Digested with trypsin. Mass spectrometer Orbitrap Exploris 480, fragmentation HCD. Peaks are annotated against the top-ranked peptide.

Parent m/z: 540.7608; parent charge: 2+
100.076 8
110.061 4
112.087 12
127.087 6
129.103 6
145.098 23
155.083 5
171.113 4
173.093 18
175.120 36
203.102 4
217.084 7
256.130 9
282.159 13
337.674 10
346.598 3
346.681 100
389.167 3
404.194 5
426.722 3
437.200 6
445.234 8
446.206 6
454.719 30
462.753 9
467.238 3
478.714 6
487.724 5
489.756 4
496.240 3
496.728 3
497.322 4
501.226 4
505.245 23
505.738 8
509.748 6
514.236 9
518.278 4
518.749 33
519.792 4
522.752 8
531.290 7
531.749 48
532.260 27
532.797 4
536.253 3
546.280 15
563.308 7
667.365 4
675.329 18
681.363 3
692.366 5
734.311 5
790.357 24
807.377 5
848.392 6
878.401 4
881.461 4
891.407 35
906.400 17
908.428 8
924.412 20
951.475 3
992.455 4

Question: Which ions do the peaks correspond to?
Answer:
m/z 112.087: imm. R-NH3
m/z 145.098: a2
m/z 155.083: b2-H2O
m/z 173.093: b2
m/z 175.120: y1
m/z 203.102: int TT
m/z 217.084: int TD
m/z 256.130: b3-H2O
m/z 282.159: y4++
m/z 337.674: y5-H2O++
m/z 346.681: y5++
m/z 389.167: b4
m/z 404.194: y6++
m/z 445.234: y3-NH3
m/z 446.206: y7-NH3++
m/z 454.719: y7++
m/z 496.240: y8-H2O++
m/z 496.728: y8-NH3++
m/z 505.245: y8++
m/z 531.749: parent-H2O++
m/z 546.280: y4-NH3
m/z 563.308: y4
m/z 675.329: y5-NH3
m/z 790.357: y6-NH3
m/z 807.377: y6
m/z 878.401: a8
m/z 891.407: y7-NH3
m/z 906.400: b8
m/z 908.428: y7
m/z 992.455: y8-NH3

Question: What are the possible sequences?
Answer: ATTDETMRR
Est. probability: 99%
Other contenders: n/a

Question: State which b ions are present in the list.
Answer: b2, b4 and b8.